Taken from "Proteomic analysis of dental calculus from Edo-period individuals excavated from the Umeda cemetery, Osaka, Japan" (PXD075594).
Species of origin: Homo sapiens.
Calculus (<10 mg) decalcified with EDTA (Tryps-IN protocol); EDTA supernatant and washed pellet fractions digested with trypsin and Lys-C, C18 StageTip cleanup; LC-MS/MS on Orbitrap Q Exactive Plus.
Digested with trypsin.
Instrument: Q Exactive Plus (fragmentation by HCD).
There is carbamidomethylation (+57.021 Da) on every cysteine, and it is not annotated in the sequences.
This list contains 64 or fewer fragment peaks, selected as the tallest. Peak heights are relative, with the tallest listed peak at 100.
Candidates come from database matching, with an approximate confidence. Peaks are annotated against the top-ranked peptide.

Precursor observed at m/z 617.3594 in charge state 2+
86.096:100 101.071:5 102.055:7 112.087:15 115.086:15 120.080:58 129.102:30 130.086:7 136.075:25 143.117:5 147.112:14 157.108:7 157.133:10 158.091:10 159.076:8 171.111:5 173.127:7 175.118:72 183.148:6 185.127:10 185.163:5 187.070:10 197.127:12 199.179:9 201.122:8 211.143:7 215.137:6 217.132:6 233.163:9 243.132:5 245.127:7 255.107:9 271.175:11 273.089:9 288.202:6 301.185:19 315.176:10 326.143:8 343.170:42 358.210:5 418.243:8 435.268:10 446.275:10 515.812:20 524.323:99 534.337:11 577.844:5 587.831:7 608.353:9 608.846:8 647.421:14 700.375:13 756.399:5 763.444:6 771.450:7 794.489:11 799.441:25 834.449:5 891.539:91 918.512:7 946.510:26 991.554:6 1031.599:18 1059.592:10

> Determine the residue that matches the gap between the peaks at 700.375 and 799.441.
The residue matching the gap of 99.066 is valine (V), residue mass 99.068.

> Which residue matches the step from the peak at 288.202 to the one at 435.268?
Gap of 147.066 observed, consistent with residue mass 147.068 for phenylalanine (F).

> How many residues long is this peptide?
Peptide length = 10 residues.

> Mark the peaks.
[(86.10, "Imm-L/I"), (112.09, "Imm-R-NH3"), (120.08, "Imm-F"), (157.11, "y1-H2O"), (158.09, "y1-NH3"), (159.08, "a2"), (175.12, "y1"), (187.07, "b2"), (217.13, "int PF-CO"), (245.13, "int PF"), (271.18, "y2-NH3"), (288.20, "y2"), (315.18, "a3"), (326.14, "b3-NH3"), (343.17, "b3"), (358.21, "int PFL"), (418.24, "y3-NH3"), (435.27, "y3"), (446.28, "y7 2+"), (515.81, "y8-NH3 2+"), (524.32, "y8 2+"), (534.34, "y4"), (608.35, "precursor-H2O 2+"), (608.85, "precursor-NH3 2+"), (647.42, "y5"), (700.38, "b6"), (771.45, "a7"), (794.49, "y6"), (799.44, "b7"), (891.54, "y7"), (918.51, "a8"), (946.51, "b8"), (1031.60, "a9"), (1059.59, "b9")]

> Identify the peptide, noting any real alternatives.
AN[+0.9840]RPFLVFIR
P(correct): 99%

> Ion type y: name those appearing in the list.
y1, y2, y3, y4, y5, y6, y7 and y8.